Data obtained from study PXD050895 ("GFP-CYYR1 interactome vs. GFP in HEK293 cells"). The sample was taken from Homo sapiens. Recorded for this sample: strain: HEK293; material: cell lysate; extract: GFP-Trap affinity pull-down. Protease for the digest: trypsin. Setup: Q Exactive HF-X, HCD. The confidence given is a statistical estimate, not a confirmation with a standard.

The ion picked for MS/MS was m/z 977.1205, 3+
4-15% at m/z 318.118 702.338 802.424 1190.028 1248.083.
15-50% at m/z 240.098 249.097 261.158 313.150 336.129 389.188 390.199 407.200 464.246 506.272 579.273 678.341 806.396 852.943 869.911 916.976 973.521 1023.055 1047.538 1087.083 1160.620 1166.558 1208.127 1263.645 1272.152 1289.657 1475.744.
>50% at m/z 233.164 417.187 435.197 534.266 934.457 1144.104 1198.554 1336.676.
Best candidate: (pyro)-QHSVVPSQIFELEDGTSSYKDFAM(ox)SK
Estimated confidence: 60%
Observed mass: 2928.340 Da
Peak identities: 1198.554 (y21++), 1248.083 (y22++), 249.097 (b2+), 336.129 (b3+), 435.197 (b4+), 534.266 (b5+), 1190.028 (y21-NH3++), 318.118 (b3-H2O+), 417.187 (b4-H2O+), 407.200 (a4+), 506.272 (a5+), 313.150 (int(PSQ)), 390.199 (int(IFE))